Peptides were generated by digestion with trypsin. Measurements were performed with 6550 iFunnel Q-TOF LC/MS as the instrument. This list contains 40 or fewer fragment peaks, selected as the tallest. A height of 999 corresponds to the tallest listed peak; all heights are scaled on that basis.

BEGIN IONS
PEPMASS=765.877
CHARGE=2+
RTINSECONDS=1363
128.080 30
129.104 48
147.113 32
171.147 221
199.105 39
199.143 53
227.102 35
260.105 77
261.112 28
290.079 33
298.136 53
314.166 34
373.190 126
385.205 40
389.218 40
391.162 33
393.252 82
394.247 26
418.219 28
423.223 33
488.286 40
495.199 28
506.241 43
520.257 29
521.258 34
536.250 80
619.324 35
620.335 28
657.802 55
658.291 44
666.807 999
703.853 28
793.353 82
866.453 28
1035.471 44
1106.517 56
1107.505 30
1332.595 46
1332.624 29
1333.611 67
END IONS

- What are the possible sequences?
  #1 VVPEAELQEETMR: firm

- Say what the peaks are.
  171.15 is a2, 199.14 is b2, 227.10 is PE internal, 536.25 is y4, 657.80 is y11-H2O^2, 658.29 is y11-NH3^2, 666.81 is y11^2, 793.35 is y6, 866.45 is b8, 1035.47 is y8, 1106.52 is y9, 1107.51 is b10-NH3, 1332.62 is y11

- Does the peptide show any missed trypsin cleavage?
  Zero missed sites.